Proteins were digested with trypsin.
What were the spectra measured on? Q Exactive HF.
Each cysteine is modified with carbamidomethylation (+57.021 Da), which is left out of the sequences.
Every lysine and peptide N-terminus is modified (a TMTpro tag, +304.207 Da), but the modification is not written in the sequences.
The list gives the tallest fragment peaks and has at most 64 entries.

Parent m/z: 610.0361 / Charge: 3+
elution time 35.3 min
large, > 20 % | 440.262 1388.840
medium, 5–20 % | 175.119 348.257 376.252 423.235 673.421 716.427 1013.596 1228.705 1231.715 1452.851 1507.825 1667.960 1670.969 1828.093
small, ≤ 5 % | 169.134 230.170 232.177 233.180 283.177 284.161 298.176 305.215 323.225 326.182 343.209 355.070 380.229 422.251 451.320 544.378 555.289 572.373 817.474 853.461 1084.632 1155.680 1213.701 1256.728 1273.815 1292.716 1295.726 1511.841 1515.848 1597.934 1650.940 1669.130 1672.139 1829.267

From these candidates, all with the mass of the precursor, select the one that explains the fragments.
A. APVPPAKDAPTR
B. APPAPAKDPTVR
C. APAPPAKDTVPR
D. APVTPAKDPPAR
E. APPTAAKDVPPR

Choice D, APVTPAKDPPAR. Match counts for b and y ions: 5 for A, 3 for B, 3 for C, 12 for D and 3 for E.

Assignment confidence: 99%
Labelled peaks:
mz,ion
175.119,y1
298.176,int PVT
305.215,intact tag
326.182,y3-NH3
343.209,y3
348.257,a1
376.252,b1
422.251,y4-H2O
423.235,y4-NH3
440.262,y4
544.378,a3
555.289,y5
572.373,b3
673.421,b4
716.427,int PAKD
1155.680,y8
1256.728,y9
1273.815,b7
1388.840,b8
1452.851,y11
1828.093,prec